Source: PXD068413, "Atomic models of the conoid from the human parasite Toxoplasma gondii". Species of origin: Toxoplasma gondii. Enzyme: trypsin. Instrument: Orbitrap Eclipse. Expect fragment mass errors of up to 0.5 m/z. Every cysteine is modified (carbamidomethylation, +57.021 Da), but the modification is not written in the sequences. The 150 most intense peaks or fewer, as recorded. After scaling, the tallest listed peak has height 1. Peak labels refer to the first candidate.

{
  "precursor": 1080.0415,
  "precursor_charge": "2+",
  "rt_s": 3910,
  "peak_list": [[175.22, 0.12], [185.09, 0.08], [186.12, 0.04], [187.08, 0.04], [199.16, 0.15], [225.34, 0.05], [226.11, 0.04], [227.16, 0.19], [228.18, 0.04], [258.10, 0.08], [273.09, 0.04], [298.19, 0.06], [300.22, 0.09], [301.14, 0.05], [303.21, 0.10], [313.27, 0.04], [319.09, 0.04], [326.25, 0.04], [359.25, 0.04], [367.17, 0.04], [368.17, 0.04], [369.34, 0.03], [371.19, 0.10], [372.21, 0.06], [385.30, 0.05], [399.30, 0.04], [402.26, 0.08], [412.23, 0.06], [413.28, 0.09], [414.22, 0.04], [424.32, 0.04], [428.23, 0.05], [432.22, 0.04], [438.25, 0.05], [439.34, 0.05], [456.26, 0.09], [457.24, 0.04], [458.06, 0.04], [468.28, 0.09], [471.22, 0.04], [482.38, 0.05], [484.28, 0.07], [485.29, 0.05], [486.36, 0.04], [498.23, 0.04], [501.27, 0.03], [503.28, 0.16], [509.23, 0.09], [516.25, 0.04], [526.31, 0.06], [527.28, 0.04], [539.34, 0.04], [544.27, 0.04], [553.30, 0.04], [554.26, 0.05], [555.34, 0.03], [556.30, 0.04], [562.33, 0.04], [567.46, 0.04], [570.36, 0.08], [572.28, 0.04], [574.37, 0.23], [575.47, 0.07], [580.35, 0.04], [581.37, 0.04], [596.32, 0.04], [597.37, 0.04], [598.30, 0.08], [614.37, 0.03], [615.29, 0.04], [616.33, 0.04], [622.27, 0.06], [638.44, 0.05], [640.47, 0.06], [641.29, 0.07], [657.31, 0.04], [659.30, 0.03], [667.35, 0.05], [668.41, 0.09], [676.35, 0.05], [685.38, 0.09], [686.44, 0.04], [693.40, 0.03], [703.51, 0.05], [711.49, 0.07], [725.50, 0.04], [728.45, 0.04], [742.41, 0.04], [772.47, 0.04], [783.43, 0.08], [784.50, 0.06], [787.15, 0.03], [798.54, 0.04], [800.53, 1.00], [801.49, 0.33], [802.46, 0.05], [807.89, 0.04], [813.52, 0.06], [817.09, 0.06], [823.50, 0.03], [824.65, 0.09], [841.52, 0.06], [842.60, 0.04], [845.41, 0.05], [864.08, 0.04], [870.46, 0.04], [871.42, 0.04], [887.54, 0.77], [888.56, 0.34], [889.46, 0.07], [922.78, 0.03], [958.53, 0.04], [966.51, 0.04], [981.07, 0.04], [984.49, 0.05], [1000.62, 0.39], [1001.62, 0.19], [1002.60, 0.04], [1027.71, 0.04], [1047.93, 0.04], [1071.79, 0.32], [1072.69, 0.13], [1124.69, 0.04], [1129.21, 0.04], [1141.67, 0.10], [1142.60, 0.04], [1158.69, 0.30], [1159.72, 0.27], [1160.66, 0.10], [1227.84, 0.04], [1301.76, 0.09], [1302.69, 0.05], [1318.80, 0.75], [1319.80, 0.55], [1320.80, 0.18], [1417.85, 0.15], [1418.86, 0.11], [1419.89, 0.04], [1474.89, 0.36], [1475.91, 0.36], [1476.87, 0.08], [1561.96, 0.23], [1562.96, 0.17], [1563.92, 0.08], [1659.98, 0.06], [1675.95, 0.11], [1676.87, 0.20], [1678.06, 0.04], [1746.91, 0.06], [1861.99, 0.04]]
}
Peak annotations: 175.22 y1, 199.16 a2, 227.16 b2, 303.21 y2, 402.26 y3, 413.28 b4, 503.28 y4, 570.36 a6, 574.37 y5, 575.47 y5+i, 668.41 b7-NH3, 685.38 b7, 703.51 y6, 725.50 b8-NH3, 742.41 b8, 783.43 y7-NH3, 800.53 y7, 801.49 y7+i, 813.52 a9, 823.50 b9-H2O, 824.65 b9-NH3, 841.52 b9, 842.60 b9+i, 887.54 y8, 888.56 y8+i, 984.49 b10-NH3, 1000.62 y9, 1001.62 b10, 1002.60 b10+i, 1141.67 b12-H2O or y11-NH3, 1158.69 y11, 1301.76 y12-NH3, 1302.69 y12-NH3+i, 1318.80 y12, 1319.80 y12+i, 1417.85 y13, 1418.86 y13+i, 1474.89 y14, 1475.91 y14+i, 1561.96 y15, 1562.96 y15+i, 1675.95 y16, 1746.91 y17, 1861.99 y18
Top hit: LLADANSGVCSALSPEATVQR [99%]
Organism: Toxoplasma gondii; Order taken from the database: S11-A12